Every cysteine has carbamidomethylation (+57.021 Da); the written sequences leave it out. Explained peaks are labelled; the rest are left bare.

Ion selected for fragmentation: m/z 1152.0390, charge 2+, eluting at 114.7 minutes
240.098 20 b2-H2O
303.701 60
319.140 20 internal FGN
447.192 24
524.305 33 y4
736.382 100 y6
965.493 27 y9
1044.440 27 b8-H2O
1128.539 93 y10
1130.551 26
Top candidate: EQFGNWNWIYGTAPDYTIK
Estimated probability: 60%
Close rivals: n/a
Precursor neutral mass: 2302.063 Da

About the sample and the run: Sample: Streptococcus mutans serotype C. Sample details: material: cytoplasmic membrane; medium: Terleckyj defined medium; genotype: sfp deletion. Digestion protease: trypsin. The spectra were recorded on Q Exactive HF.